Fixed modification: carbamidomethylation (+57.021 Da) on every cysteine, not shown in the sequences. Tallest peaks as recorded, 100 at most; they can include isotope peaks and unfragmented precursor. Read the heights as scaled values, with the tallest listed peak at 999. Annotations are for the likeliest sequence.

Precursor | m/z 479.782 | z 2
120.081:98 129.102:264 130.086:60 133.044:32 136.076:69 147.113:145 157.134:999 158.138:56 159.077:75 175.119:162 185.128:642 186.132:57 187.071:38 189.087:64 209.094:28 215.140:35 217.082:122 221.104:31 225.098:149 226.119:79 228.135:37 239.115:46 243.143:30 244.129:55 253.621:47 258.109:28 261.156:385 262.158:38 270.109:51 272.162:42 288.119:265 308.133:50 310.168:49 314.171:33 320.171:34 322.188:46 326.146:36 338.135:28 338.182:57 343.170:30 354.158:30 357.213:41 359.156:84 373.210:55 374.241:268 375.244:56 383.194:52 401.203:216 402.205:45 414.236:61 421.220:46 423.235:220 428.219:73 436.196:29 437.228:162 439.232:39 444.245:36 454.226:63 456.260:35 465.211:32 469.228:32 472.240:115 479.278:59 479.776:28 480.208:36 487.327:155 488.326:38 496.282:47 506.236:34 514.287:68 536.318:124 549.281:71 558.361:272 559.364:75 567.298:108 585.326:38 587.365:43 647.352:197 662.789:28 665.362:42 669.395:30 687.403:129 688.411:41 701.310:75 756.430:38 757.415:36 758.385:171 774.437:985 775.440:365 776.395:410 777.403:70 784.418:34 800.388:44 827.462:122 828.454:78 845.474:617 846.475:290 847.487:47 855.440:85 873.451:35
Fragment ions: 129.102 y1-H2O, 130.086 y1-NH3, 147.113 y1, 157.134 a2, 158.138 a2 isotope, 159.077 int AS, 185.128 b2, 186.132 b2 isotope, 189.087 int SE-CO, 217.082 int SE, 228.135 int LN, 243.143 y2-H2O, 244.129 y2-NH3, 261.156 y2, 262.158 y2 isotope, 270.109 int ASE-H2O, 272.162 b3, 288.119 int ASE, 314.171 int EAL, 357.213 y3-NH3, 359.156 int ASEA, 373.210 a4, 374.241 y3, 375.244 y3 isotope, 383.194 b4-H2O, 401.203 b4, 402.205 b4 isotope, 414.236 y8-H2O^2, 444.245 a5, 454.226 b5-H2O, 472.240 b5, 487.327 y4, 488.326 y4 isotope, 558.361 y5, 559.364 y5 isotope, 585.326 b6, 669.395 y6-H2O, 687.403 y6, 688.411 y6 isotope, 756.430 y7-H2O, 757.415 y7-NH3, 774.437 y7, 775.440 y7 isotope, 827.462 y8-H2O, 828.454 y8-NH3, 845.474 y8, 846.475 y8 isotope
Proposed sequence: IASEALLNK
Confidence: 99%
Modifications: none
Elemental formula: C42H75N11O14
Monoisotopic mass: 957.5495 Da
Matched intensity: 68%
Backbone bonds with an ion: 8 of 8
Source protein: Complement C1q A chain (LOC127371330, A0A8C4GNB7)
Residues: 185-193
Organism: Dicentrarchus labrax

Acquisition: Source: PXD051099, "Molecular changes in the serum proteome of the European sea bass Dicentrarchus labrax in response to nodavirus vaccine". Biological source: Dicentrarchus labrax. Sample details: material: blood serum. The protease used was trypsin. The spectra were recorded on Orbitrap Exploris 480.